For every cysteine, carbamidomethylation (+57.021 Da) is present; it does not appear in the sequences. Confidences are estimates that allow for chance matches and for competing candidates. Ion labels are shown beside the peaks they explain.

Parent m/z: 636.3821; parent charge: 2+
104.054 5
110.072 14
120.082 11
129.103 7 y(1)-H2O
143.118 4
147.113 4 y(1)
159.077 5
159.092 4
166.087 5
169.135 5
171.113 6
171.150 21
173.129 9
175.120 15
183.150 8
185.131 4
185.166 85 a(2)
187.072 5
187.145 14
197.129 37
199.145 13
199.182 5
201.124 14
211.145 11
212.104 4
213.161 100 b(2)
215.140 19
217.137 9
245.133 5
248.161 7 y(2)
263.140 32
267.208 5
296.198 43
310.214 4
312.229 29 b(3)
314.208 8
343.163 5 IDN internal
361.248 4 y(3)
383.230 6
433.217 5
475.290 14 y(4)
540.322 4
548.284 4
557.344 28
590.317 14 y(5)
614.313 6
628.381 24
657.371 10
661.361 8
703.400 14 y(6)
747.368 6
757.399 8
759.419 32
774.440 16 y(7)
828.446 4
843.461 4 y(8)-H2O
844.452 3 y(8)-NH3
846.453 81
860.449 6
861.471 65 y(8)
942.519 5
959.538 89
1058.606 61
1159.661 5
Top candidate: IVVVSAIDNLTK (confidence 0.99)
Modifications: none
Matched intensity: 34%
Backbone bonds with an ion: 10 of 11
Source protein: N-acetyl-gamma-glutamyl-phosphate reductase (argC, A0ABY3ZA29)
Position in protein: 302-313
Protein's organism: Streptomyces rimosus
Neutral mass: 1270.750 Da

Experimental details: Organism(s): Streptomyces rimosus subsp. rimosus. Sample details: material: cells. Proteolytic enzyme: trypsin. The measurements were made on Q Exactive HF. Fragment m/z values are singly charged equivalents where a charge could be assigned, and as recorded otherwise.